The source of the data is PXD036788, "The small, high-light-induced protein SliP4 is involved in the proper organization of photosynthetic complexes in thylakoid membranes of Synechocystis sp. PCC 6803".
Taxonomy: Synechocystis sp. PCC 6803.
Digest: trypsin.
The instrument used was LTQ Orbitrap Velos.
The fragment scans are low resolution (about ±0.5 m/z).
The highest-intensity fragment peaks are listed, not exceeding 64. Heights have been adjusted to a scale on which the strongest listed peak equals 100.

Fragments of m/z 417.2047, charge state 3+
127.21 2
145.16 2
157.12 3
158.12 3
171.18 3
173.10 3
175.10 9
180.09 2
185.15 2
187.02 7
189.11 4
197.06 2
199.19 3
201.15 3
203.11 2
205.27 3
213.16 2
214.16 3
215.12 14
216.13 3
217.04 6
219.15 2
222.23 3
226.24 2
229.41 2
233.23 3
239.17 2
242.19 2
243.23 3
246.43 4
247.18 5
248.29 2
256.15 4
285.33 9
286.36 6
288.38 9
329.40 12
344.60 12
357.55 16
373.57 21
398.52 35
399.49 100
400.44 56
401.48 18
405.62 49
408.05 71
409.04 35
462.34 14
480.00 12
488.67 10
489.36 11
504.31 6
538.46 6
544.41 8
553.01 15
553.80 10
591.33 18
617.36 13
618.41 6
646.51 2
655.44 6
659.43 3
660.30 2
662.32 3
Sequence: [-17.0265]-QMNHPLHHPR
Estimated probability: 0.80
Neutral mass: 1248.592 Da
Fragment ions:
y(1): 175.10
y(5): 659.43
y(8)²⁺: 504.31
b(2): 243.23
b(5): 591.33
a(2): 215.12